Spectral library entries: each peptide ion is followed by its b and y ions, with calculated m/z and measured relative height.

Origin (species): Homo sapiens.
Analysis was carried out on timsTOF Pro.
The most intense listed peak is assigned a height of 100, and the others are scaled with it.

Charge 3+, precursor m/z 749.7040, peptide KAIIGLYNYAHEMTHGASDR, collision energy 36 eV
> 313.223 51 = b3
> 377.178 25 = y3
> 426.307 100 = b4
> 437.263 86 = b8^2
> 448.215 35 = y4
> 483.329 54 = b5
> 502.217 95 = y9^2
> 505.237 65 = y5
> 554.313 54 = b10^2
> 570.746 62 = y10^2
> 596.413 9 = b6
> 606.265 11 = y11^2
> 622.843 38 = b11^2
> 642.295 92 = y6
> 687.364 56 = b12^2
> 687.796 63 = y12^2
> 743.343 41 = y7
> 744.818 46 = y13^2
> 752.884 40 = b13^2
> 759.476 30 = b7
> 803.408 40 = b14^2
> 826.350 51 = y14^2
> 871.938 48 = b15^2
> 873.519 20 = b8
> 874.384 32 = y8
> 882.892 38 = y15^2
> 911.402 58 = y16^2
> 967.944 77 = y17^2
> 1003.426 8 = y9
> 1024.486 64 = y18^2
> 1036.997 22 = b19^2
> 1060.005 88 = y19^2
> 1107.620 28 = b10
> 1140.485 19 = y10
> 1211.522 34 = y11

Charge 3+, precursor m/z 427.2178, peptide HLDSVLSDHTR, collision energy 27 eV
> 251.150 30 = b2
> 276.167 53 = y2
> 308.146 67 = y5^2
> 364.688 24 = y6^2
> 366.177 26 = b3
> 413.226 76 = y3
> 414.222 21 = y7^2
> 453.209 100 = b4
> 502.743 12 = b9^2
> 515.252 28 = y9^2
> 528.253 58 = y4
> 552.278 21 = b5
> 615.284 60 = y5
> 665.362 4 = b6
> 728.369 40 = y6
> 827.437 4 = y7
> 867.421 6 = b8
> 914.469 22 = y8
> 1029.496 18 = y9

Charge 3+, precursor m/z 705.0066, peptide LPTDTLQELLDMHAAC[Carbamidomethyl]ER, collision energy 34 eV
> 372.166 28 = y6^2
> 427.219 39 = b4
> 437.687 31 = y7^2
> 464.192 26 = y3
> 495.200 47 = y8^2
> 528.266 41 = b5
> 535.229 27 = y4
> 551.742 6 = y9^2
> 606.266 100 = y5
> 608.284 27 = y10^2
> 641.350 42 = b6
> 672.805 40 = y11^2
> 736.835 38 = y12^2
> 743.325 33 = y6
> 754.377 15 = b13^2
> 769.409 19 = b7
> 793.377 24 = y13^2
> 843.901 16 = y14^2
> 874.366 19 = y7
> 898.452 21 = b8
> 901.414 22 = y15^2
> 951.938 39 = y16^2
> 989.393 6 = y8
> 1000.464 34 = y17^2
> 1011.536 21 = b9
> 1102.477 25 = y9
> 1239.647 6 = b11

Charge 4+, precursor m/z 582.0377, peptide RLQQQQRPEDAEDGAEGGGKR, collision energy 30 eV
> 237.643 35 = y5^2
> 302.164 43 = y6^2
> 337.683 6 = y7^2
> 360.235 32 = y3
> 366.193 21 = y8^2
> 398.251 27 = b3
> 417.257 44 = y4
> 474.278 100 = y5
> 526.310 20 = b4
> 582.815 13 = b9^2
> 603.321 67 = y6
> 640.329 23 = b10^2
> 654.368 37 = b5
> 674.358 35 = y7
> 675.847 28 = b11^2
> 731.379 11 = y8
> 740.369 28 = b12^2
> 797.882 28 = b13^2
> 826.393 54 = b14^2
> 846.406 16 = y9
> 861.911 37 = b15^2
> 926.433 32 = b16^2
> 975.449 5 = y10

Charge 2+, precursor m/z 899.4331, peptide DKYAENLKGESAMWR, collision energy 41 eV
> 407.193 100 = b3
> 607.272 94 = b5
> 650.308 24 = y5
> 721.315 49 = b6
> 779.350 45 = y6
> 834.399 24 = b7
> 836.372 22 = y7
> 964.467 90 = y8
> 1077.551 67 = y9

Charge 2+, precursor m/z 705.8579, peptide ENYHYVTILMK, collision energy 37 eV
> 278.153 78 = y2
> 391.237 92 = y3
> 504.321 100 = y4
> 544.215 54 = b4
> 605.369 45 = y5
> 704.438 74 = y6
> 707.278 74 = b5
> 806.347 17 = b6
> 867.501 20 = y7
> 907.394 43 = b7
> 1004.560 92 = y8
> 1020.479 32 = b8
> 1167.623 34 = y9

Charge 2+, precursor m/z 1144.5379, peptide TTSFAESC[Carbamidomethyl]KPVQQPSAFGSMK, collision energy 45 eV
> 422.207 100 = y4
> 437.203 58 = b4
> 569.275 46 = y5
> 824.397 90 = y8
> 884.345 52 = b8
> 952.456 40 = y9
> 1012.440 20 = b9
> 1080.514 64 = y10
> 1276.635 22 = y12

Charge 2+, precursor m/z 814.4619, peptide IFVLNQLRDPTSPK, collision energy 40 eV
> 261.160 37 = b2
> 331.198 72 = y3
> 360.228 64 = b3
> 432.245 63 = y4
> 529.298 100 = y5
> 587.355 84 = b5
> 644.325 67 = y6
> 800.426 32 = y7
> 828.498 27 = b7
> 984.599 13 = b8
> 1099.626 39 = b9
> 1155.612 51 = y10
> 1196.679 27 = b10
> 1384.758 31 = b12

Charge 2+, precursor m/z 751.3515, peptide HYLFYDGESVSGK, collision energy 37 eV
> 204.134 34 = y2
> 291.166 32 = y3
> 301.130 100 = b2
> 390.235 25 = y4
> 414.214 33 = b3
> 477.267 52 = y5
> 561.282 35 = b4
> 606.309 19 = y6
> 663.331 30 = y7
> 724.345 24 = b5
> 778.358 21 = y8
> 839.372 29 = b6
> 896.394 12 = b7
> 941.421 27 = y9
> 1025.436 26 = b8
> 1088.490 12 = y10
> 1112.468 15 = b9
> 1201.573 10 = y11
> 1364.637 17 = y12

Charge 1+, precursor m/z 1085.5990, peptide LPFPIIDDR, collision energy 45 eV
> 405.173 100 = y3
> 518.257 52 = y4
> 568.349 14 = b5
> 796.460 53 = b7
> 875.462 77 = y7

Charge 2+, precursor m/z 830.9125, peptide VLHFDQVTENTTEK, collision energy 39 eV
> 350.219 100 = b3
> 377.203 41 = y3
> 478.251 33 = y4
> 497.287 49 = b4
> 592.294 26 = y5
> 612.314 36 = b5
> 721.336 38 = y6
> 740.373 40 = b6
> 822.384 11 = y7
> 839.441 55 = b7
> 921.452 53 = y8
> 940.489 32 = b8
> 1049.511 21 = y9
> 1069.531 21 = b9
> 1164.538 40 = y10
> 1311.606 10 = y11

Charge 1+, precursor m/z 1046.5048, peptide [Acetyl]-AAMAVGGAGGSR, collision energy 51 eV
> 262.151 19 = y2
> 447.231 79 = y5
> 486.238 100 = b5
> 561.274 83 = y7
> 660.342 43 = y8
> 671.318 72 = b8
> 728.340 42 = b9
> 785.361 62 = b10
> 862.420 72 = y10
> 872.393 83 = b11

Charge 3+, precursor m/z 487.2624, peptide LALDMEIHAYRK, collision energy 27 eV
> 303.214 34 = y2
> 337.690 100 = y5^2
> 394.232 76 = y6^2
> 413.239 43 = b4
> 466.277 73 = y3
> 524.274 54 = y8^2
> 537.314 21 = y4
> 581.787 84 = y9^2
> 638.329 25 = y10^2
> 673.323 39 = b6
> 673.848 53 = y11^2
> 674.373 27 = y5
> 787.457 26 = y6
> 916.500 31 = y7
> 1047.540 18 = y8
> 1162.567 20 = y9

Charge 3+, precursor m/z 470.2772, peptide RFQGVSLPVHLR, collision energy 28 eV
> 216.621 8 = b3^2
> 288.203 15 = y2
> 304.177 14 = b2
> 311.195 19 = y5^2
> 338.182 17 = b6^2
> 425.262 44 = y3
> 432.235 11 = b3
> 489.257 52 = b4
> 524.330 30 = y4
> 553.327 9 = y10^2
> 588.325 17 = b5
> 621.383 100 = y5
> 675.357 41 = b6
> 734.467 9 = y6
> 788.441 8 = b7
> 821.499 16 = y7